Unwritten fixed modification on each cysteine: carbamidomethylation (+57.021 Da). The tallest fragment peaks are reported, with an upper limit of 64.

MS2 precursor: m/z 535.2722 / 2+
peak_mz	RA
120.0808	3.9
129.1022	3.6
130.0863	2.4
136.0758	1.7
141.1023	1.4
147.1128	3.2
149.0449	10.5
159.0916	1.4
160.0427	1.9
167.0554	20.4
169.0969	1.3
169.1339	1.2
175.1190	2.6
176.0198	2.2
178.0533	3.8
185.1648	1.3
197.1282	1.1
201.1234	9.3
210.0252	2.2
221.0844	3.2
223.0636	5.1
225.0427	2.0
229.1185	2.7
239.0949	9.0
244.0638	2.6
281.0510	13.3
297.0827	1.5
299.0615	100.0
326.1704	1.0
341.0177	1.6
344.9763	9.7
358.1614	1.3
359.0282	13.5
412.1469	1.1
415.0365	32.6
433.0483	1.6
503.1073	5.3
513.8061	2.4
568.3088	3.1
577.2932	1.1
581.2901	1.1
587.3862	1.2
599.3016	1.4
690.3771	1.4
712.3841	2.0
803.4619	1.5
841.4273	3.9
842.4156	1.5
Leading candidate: DLEILETSK plus a sodium ion in place of a proton (+21.982 Da), site not determined 0.40; alternatively something unlisted 0.60
Neutral mass: 1068.530 Da
Ions assigned:
m/z 147.1128: y1
m/z 599.3016: y5
m/z 712.3841: y6
m/z 841.4273: y7
m/z 229.1185: b2
m/z 358.1614: b3
m/z 129.1022: y1-H2O
m/z 130.0863: y1-NH3
m/z 581.2901: y5-H2O
m/z 201.1234: a2

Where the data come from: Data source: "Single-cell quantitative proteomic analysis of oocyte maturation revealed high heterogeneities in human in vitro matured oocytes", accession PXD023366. Source organism: Homo sapiens. Recorded for this sample: material: oocyte (single cell); time: germinal vesicle stage; treatment: none (immature). Protein cleavage by trypsin. Recorded with HCD fragmentation (instrument: Q Exactive HF).